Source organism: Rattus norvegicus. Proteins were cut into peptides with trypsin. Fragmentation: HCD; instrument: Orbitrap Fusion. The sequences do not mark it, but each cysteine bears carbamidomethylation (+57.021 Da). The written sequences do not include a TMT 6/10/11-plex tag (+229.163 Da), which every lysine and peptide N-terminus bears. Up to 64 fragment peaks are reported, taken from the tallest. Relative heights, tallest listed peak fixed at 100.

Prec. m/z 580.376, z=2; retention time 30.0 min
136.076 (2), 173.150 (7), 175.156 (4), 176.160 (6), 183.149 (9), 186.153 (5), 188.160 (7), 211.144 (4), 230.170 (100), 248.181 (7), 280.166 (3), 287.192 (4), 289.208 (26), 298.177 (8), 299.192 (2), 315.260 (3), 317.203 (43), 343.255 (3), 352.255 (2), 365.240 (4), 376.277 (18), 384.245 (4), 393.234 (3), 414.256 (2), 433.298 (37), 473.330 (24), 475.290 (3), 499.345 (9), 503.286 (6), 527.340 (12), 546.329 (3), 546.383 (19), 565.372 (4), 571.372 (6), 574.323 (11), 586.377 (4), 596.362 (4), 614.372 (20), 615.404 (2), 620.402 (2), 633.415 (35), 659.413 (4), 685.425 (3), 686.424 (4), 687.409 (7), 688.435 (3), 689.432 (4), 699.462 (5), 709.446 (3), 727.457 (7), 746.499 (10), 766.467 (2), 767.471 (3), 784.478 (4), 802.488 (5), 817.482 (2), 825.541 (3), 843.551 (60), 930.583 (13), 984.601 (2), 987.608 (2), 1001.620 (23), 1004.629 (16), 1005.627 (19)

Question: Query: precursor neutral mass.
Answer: A neutral mass of 1158.737 Da follows from (m/z − 1.00728) × 2.

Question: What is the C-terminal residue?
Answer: That is lysine (K).

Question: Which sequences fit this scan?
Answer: SPLSLGK (prob. 99%)

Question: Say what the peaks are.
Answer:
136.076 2 ?
173.150 7 ?
175.156 4 ?
176.160 6 ?
183.149 9 internal PL-CO
186.153 5 ?
188.160 7 ?
211.144 4 internal PL
230.170 100 intact tag
248.181 7 ?
280.166 3 internal PLS-H2O
287.192 4 ?
289.208 26 a_1
298.177 8 internal PLS
299.192 2 ?
315.260 3 ?
317.203 43 b_1
343.255 3 ?
352.255 2 ?
365.240 4 y_5-NH3^2
376.277 18 y_1
384.245 4 ?
393.234 3 ?
414.256 2 b_2
433.298 37 y_2
473.330 24 ?
475.290 3 ?
499.345 9 a_3
503.286 6 ?
527.340 12 b_3
546.329 3 ?
546.383 19 y_3
565.372 4 ?
571.372 6 p-H2O^2
574.323 11 ?
586.377 4 a_4
596.362 4 b_4-H2O
614.372 20 b_4
615.404 2 y_4-H2O
620.402 2 ?
633.415 35 y_4
659.413 4 ?
685.425 3 ?
686.424 4 ?
687.409 7 ?
688.435 3 ?
689.432 4 ?
699.462 5 a_5
709.446 3 b_5-H2O
727.457 7 b_5
746.499 10 y_5
766.467 2 b_6-H2O
767.471 3 ?
784.478 4 b_6
802.488 5 ?
817.482 2 ?
825.541 3 y_6-H2O
843.551 60 y_6
930.583 13 ?
984.601 2 ?
987.608 2 ?
1001.620 23 ?
1004.629 16 ?
1005.627 19 ?

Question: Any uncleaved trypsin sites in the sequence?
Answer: No, none.

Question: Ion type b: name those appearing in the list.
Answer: b1, b2, b3, b4, b5 and b6.